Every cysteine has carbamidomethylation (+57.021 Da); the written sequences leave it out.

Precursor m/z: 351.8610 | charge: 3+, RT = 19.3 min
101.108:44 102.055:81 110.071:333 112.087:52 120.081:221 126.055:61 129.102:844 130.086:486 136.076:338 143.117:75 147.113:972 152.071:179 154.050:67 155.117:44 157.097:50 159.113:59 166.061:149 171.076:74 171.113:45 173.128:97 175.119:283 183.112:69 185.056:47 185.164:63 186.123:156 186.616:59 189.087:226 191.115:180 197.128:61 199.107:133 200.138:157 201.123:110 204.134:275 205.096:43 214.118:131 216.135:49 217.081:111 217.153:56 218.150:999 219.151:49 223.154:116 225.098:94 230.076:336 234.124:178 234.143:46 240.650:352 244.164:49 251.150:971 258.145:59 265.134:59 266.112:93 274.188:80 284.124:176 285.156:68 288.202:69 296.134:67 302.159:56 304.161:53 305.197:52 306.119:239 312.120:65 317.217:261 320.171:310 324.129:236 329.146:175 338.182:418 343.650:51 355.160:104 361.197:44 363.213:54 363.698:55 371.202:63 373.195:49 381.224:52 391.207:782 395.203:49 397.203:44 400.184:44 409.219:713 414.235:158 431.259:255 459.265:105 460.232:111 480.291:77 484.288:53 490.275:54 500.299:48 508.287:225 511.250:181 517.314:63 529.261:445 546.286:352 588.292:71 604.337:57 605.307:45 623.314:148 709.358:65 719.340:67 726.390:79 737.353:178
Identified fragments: y1 +K 147.113, y2 +A 218.150, y3 +V 317.217, y3++ 159.113, y4 +N 431.259, y4++ 216.135, y5 +D 546.286, b2 +LH 251.150, b3 +S 338.182, b4 +A 409.219, b5 +V 508.287, b6 +D 623.314, b7 +N 737.353, y1-H2O 129.102, y1-NH3 130.086, y2-H2O 200.138, y2-NH3 201.123, y4-NH3 414.235, y5-NH3 529.261, y5-NH3++ 265.134, b3-H2O 320.171, b4-H2O 391.207, b5-H2O 490.275, b6-H2O 605.307, b7-H2O 719.340, a2 223.154, a4 381.224, a5 480.291, a7 709.358, int(AV-CO) 143.117, int(AV) 171.113, int(NV-CO) 186.123, int(NV) 214.118, int(HS) 225.098, int(DN) 230.076, int(SAV) 258.145, int(NVA) 285.156, int(HSA) 296.134, int(VDN) 329.146, int(HSAV) 395.203, int(AVDN) 400.184, imm. K 101.108, imm. H 110.071, y2 M+1 219.151
Interpretation: LHSAVDNVAK, probability 0.99
PTMs: none; Elemental formula: C45H76N14O15; Matched intensity: 65%; Bond coverage: 8 of 9; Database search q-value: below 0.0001; Observed mass: 1052.561 Da; Stretches of unproven order: L1-H2

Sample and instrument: Source organism: Marchantia polymorpha. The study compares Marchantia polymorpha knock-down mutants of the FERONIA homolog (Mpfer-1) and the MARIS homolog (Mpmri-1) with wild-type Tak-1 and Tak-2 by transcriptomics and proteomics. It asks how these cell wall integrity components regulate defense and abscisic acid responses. Sample conditions: run type: fraction series; material: thallus with rhizoids; pooled conditions: Tak-1, Tak-2, Mpfer-1, Mpmri-1; extract: strong cation exchange fractionation; fraction: SCX fraction 8. The digestion used trypsin. These are HCD spectra acquired on Q Exactive Plus.